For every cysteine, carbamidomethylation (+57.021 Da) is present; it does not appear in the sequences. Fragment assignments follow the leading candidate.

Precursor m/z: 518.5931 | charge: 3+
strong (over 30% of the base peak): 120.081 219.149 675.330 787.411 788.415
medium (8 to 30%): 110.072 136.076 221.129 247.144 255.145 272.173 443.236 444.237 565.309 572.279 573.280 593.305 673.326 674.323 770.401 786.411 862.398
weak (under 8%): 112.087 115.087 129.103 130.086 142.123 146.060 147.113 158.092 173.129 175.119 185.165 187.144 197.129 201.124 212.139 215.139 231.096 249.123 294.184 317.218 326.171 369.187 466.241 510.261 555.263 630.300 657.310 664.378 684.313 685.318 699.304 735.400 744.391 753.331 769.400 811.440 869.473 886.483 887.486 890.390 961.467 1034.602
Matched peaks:
m/z 175.119: y(1)
m/z 466.241: y(3)
m/z 565.309: y(4)
m/z 664.378: y(5)
m/z 961.467: y(7)
m/z 593.305: b(5)
m/z 753.331: b(6)
m/z 890.390: b(7)
m/z 158.092: y(1)-17
m/z 197.129: a(2)
m/z 862.398: a(7)
m/z 110.072: imm(H)
m/z 112.087: imm(R-17)
m/z 136.076: imm(Y)
Best match: (-17.03)-QLRPDCHVVQYR [0.90]
Mass error: +0.4 ppm; Bonds covered: 6 of 11; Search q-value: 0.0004; Stretches of unproven order: Q1-D5, Q10-Y11

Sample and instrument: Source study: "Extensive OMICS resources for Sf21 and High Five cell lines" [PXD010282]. Organisms in this study: Spodoptera frugiperda and Trichoplusia ni. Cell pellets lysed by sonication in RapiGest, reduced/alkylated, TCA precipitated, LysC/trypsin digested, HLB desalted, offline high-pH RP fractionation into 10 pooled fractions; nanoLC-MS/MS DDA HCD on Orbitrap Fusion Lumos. Sample details: strain: Sf21; material: cells; extract: tryptic peptides, high pH reversed-phase prefractionated; method: MaxQuant Andromeda peak list, HCD FTMS. Cleaved with trypsin. Fragment m/z values are singly charged equivalents where a charge could be assigned, and as recorded otherwise.